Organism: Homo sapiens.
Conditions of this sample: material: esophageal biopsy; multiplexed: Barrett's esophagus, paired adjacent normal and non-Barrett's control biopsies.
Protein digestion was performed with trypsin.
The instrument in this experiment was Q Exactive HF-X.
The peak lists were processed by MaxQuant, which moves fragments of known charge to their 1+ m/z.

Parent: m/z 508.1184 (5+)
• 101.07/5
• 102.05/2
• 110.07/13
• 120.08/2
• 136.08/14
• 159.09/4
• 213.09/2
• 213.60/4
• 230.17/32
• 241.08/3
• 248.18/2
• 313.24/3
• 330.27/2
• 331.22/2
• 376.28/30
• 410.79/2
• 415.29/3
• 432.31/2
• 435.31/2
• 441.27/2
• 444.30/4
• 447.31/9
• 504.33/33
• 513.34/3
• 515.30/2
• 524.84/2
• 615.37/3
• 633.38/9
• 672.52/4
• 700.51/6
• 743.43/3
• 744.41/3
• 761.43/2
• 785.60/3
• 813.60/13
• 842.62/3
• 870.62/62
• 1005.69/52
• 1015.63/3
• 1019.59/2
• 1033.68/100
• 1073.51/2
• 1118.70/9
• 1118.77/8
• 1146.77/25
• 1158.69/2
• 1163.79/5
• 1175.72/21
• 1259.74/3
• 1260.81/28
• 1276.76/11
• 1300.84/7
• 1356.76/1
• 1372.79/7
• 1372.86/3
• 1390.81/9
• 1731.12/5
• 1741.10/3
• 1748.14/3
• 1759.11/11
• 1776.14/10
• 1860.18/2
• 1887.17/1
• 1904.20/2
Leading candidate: (+229.16)-K(+229.16)ILGYINTGK(+229.16)QEGAK(+229.16), near certain, 99%
Formula: C104[13C]16H202N24[15N]4O30
Calculated mass: 2535.5560 Da
Mass error: -0.1 ppm
Bond coverage: 13 of 14
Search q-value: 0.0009
Protein match: Aldehyde dehydrogenase, mitochondrial (ALDH2, P05091)
Location: 369-383
Measured neutral mass: 2535.556 Da
Annotation: 101.07: imm Q, 102.05: imm E, 136.08: imm Y, 230.17: cleaved tag, 376.28: y1, 415.29: int. GK(+229.16), 447.31: y2, 504.33: y3, 615.37: y4-H2O, 633.38: y4, 672.52: a2, 700.51: b2, 743.43: y5-H2O, 744.41: y5-NH3, 761.43: y5, 785.60: a3, 813.60: b3, 842.62: a4, 870.62: b4, 1005.69: a5, 1033.68: b5, 1118.70: y6, 1118.77: a6, 1146.77: b6, 1158.69: y7-NH3, 1175.72: y7, 1259.74: y8-NH3, 1260.81: b7, 1276.76: y8, 1372.79: y9-H2O, 1390.81: y9, 1748.14: a10, 1759.11: b10-NH3, 1776.14: b10, 1887.17: b11-NH3, 1904.20: b11